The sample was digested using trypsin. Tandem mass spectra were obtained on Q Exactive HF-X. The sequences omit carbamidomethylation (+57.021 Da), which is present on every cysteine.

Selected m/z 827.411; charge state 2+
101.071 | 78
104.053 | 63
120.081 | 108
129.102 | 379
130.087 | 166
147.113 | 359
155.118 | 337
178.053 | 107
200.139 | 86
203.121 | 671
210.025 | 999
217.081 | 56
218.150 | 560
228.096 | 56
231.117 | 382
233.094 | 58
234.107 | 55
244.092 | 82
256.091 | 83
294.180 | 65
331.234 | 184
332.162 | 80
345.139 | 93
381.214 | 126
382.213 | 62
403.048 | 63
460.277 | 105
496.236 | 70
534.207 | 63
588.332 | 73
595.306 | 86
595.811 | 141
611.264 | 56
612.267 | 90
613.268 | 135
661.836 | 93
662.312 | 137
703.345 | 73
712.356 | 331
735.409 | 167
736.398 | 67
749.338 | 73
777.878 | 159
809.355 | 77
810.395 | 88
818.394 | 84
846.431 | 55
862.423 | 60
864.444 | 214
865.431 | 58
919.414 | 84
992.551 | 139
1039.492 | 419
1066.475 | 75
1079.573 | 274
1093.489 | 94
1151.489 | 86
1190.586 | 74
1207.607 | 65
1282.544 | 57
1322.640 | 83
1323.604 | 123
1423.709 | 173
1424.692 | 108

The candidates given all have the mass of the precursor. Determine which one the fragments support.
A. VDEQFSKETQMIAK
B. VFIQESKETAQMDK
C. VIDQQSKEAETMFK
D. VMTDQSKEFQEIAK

D, i.e. VMTDQSKEFQEIAK. Matched b and y ions stand at 5 for A, 2 for B, 3 for C and 19 for D.

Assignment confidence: 99%
Peak annotations: 101.071 is immonium Q, 104.053 is immonium M, 120.081 is immonium F, 129.102 is y1-H2O, 130.087 is y1-NH3, 147.113 is y1, 200.139 is y2-H2O, 203.121 is a2, 217.081 is int. TD, 218.150 is y2, 231.117 is b2, 233.094 is int. MT, 244.092 is int. DQ, 331.234 is y3, 332.162 is b3, 345.139 is int. TDQ, 460.277 is y4, 588.332 is y5, 595.306 is y10-H2O++, 595.811 is y10-NH3++, 661.836 is y11++, 703.345 is y12-H2O++, 712.356 is y12++, 735.409 is y6, 777.878 is y13++, 818.394 is p-H2O++, 846.431 is y7-H2O, 864.444 is y7, 919.414 is b8, 992.551 is y8, 1066.475 is b9, 1079.573 is y9, 1190.586 is y10-NH3, 1322.640 is y11, 1323.604 is b11, 1423.709 is y12